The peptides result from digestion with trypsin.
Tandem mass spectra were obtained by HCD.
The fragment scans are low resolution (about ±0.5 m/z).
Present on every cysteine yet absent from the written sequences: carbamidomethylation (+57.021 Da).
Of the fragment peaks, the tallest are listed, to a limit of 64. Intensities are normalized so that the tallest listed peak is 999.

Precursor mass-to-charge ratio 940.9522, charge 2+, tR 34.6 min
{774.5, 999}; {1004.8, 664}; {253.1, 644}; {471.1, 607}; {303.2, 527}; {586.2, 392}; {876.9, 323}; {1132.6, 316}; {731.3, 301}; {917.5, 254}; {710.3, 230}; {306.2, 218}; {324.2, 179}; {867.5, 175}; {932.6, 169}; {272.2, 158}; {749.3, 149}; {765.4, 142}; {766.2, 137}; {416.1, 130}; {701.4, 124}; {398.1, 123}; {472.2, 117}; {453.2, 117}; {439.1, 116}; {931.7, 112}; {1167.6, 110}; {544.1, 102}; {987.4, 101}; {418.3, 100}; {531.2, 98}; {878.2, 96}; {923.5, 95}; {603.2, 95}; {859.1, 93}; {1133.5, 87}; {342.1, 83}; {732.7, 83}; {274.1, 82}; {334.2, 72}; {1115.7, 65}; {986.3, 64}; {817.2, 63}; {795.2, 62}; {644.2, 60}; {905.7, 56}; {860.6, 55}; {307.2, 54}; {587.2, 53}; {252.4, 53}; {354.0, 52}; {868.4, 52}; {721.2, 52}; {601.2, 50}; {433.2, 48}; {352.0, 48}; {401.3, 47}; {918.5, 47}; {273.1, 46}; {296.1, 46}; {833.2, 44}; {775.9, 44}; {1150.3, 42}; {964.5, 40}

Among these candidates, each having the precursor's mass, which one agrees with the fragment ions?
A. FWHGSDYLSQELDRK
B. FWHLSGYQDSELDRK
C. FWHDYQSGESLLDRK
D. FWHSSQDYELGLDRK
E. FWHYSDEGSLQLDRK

C.

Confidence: 99%
Peak labels: y2 at 303.2 | a2 at 306.2 | b2 at 334.2 | y3-17 at 401.3 | y3 at 418.3 | b3-18 at 453.2 | b3 at 471.1 | b3+i at 472.2 | y4 at 531.2 | b4 at 586.2 | b4+i at 587.2 | y5 at 644.2 | a5 at 721.2 | y6 at 731.3 | b5 at 749.3 | y13-18^2 at 765.4 | y13^2 at 774.5 | y7 at 860.6 | y14^2 at 867.5 | y8 at 917.5 | y8+i at 918.5 | precursor-18^2 at 931.7 | y10 at 1132.6 | y10+i at 1133.5 | b9 at 1150.3